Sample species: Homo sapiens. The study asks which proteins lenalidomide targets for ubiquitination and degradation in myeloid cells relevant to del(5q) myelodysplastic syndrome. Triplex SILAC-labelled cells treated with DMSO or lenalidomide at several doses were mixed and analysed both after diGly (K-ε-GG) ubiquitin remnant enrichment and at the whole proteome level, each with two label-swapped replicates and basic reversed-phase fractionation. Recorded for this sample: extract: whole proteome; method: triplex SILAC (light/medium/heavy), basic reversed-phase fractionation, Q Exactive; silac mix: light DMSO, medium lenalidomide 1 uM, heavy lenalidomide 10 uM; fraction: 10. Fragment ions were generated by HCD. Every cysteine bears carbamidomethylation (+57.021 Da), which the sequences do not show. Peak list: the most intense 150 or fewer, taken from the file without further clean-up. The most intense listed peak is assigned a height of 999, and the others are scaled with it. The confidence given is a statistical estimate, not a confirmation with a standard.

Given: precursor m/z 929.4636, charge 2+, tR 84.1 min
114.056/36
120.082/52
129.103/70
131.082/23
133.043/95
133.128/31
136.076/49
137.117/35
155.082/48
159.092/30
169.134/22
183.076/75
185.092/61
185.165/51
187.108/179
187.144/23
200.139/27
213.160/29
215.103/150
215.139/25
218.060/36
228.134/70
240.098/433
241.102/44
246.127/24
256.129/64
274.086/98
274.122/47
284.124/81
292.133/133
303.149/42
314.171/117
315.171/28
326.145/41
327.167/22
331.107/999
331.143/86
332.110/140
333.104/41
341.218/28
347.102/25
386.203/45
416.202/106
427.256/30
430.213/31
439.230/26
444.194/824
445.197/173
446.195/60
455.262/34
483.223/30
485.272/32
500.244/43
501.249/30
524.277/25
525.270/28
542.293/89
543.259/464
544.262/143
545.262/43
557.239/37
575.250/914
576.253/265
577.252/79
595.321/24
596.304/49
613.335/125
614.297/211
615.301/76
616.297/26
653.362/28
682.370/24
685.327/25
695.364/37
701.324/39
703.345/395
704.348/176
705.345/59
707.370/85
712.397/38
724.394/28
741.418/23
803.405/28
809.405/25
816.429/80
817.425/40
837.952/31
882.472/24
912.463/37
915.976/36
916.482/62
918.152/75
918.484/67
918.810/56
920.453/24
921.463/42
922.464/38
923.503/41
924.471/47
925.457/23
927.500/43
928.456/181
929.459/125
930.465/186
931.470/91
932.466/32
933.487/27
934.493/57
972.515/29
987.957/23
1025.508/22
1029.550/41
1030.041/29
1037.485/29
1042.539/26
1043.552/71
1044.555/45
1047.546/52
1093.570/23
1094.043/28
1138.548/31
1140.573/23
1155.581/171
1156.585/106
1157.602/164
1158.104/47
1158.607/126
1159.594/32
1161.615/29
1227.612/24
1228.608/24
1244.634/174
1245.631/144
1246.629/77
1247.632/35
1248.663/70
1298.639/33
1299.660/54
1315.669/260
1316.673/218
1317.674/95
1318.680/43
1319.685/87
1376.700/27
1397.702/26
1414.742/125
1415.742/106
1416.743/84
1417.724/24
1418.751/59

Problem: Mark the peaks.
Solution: 331.11 is b3+ | 575.25 is y5+ | 444.19 is b4+ | 543.26 is b5+ | 703.35 is y6+ | 576.25 is y5+ isotope | 1315.67 is y12+ | 1316.67 is y12+ isotope | 614.30 is b6+ | 704.35 is y6+ isotope | 1244.63 is y11+ | 445.20 is b4+ isotope | 1155.58 is b11+ | 1157.60 is y10+ | 1245.63 is y11+ isotope | 544.26 is b5+ isotope | 332.11 is b3+ isotope | 292.13 is y2+ | 1158.61 is y10+ isotope | 929.46 is prec++ | 1414.74 is y13+ | 1415.74 is y13+ isotope | 1156.59 is b11+ isotope | 274.09 is b2+ | 133.04 is immonium C(cam) | 1317.67 is y12+ 2nd isotope | 331.14 is internal-CGL | 1416.74 is y13+ 2nd isotope | 284.12 is internal-PGE | 816.43 is y7+ | 577.25 is y5+ 2nd isotope | 1246.63 is y11+ 2nd isotope | 615.30 is b6+ isotope | 1043.55 is y9+ | 228.13 is internal-NL | 705.35 is y6+ 2nd isotope | 185.17 is internal-LV-CO | 155.08 is internal-PG | 274.12 is y2-H2O+ | 1044.56 is y9+ isotope | 386.20 is internal-ASNL | 545.26 is b5+ 2nd isotope | 1318.68 is y12+ 3rd isotope | 817.43 is y7+ isotope | 701.32 is b7+ | 557.24 is y5-H2O+ | 912.46 is y8-H2O+ | 114.06 is b1+ | 218.06 is internal-CG | 1247.63 is y11+ 3rd isotope | 455.26 is internal-NLNL | 1298.64 is y12-NH3+ | 430.21 is internal-CGLV | 1138.55 is b11-NH3+ | 213.16 is internal-LV | 341.22 is internal-LNL | 200.14 is internal-NL-CO | 1397.70 is y13-NH3+ | 685.33 is y6-H2O+ | 347.10 is internal-GEC | 1227.61 is y11-NH3+ | 920.45 is prec-H2O++ | 1228.61 is y11-NH3+ isotope | 1140.57 is y10-NH3+

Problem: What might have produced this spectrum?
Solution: (+42.01)-ACGLVASNLNLKPGECL
P(correct): 99%

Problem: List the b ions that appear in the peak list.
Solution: b1, b2, b3, b4, b5, b6, b7 and b11.

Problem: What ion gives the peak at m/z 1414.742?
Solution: That peak, m/z 1414.742, is y13+: the last 13 residues (VASNLNLKPGECL), charge 1+.

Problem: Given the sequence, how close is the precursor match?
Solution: The calculated value is m/z 929.4635, and the resulting error is +0.1 ppm.

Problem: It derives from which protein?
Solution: Galectin-1 (LGALS1, P09382), residues 2 to 18.